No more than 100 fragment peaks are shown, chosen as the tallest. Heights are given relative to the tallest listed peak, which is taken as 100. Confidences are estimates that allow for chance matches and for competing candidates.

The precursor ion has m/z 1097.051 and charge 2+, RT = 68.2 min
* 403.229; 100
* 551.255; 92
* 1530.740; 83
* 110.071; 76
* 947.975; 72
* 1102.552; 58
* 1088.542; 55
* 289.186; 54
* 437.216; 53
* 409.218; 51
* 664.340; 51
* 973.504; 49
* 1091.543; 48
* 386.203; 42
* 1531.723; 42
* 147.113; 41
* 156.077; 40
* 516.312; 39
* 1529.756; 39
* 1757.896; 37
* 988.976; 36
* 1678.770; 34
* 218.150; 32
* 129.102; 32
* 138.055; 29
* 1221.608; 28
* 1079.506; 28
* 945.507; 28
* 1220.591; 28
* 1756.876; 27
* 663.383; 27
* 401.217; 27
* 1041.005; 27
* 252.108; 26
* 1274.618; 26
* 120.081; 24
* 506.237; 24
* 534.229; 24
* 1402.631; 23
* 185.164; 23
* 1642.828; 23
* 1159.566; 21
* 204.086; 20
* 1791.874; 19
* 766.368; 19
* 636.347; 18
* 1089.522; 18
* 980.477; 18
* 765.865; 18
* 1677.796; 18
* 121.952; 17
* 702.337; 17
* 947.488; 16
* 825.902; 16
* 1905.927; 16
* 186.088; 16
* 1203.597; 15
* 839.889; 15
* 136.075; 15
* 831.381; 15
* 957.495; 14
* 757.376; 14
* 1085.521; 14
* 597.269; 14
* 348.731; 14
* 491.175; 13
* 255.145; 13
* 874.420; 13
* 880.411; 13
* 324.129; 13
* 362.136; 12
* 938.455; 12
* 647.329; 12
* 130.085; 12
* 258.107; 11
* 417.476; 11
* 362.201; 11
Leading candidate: LGEHNID(-18.01)VLEGNEQFINAAK (85%)
Modified residues: dehydration on D7; Chemical formula: C96H149N27O32; Calculated mass: 2192.0862 Da; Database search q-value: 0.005; Source protein: Trypsin (P00761); Observed mass: 2192.087 Da
Explained peaks: 110.071 is immonium H, 120.081 is immonium F, 129.102 is y1-H2O, 130.085 is y1-NH3, 147.113 is y1, 186.088 is int(NA), 218.150 is y2, 252.108 is int(HN), 258.107 is int(EQ), 289.186 is y3, 324.129 is int(GEH), 386.203 is y4-NH3, 403.229 is y4, 409.218 is a4, 437.216 is b4, 516.312 is y5, 534.229 is b5-NH3, 551.255 is b5, 636.347 is a6, 663.383 is y6, 664.340 is b6, 765.865 is b14^2+, 766.368 is b14^2+ iso1, 938.455 is y17-H2O^2+, 945.507 is a9, 947.488 is y17^2+, 973.504 is b9, 1085.521 is b10-NH3, 1088.542 is precursor-NH3^2+, 1091.543 is y10, 1102.552 is b10, 1159.566 is b11, 1220.591 is y11, 1529.756 is y14, 1530.740 is b14, 1642.828 is y15, 1677.796 is b15, 1756.876 is y16

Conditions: Taxon: Homo sapiens. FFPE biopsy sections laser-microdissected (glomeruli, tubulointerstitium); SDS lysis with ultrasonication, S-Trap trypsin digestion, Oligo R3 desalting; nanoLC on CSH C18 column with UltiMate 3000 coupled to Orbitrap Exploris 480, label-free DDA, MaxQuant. Experimental condition: material: laser-microdissected kidney biopsy tissue (FFPE); clinical group: idiopathic nephrotic syndrome. Digestion of the proteins employed trypsin. Fragmentation was carried out by HCD, with Orbitrap Exploris 480 as the instrument.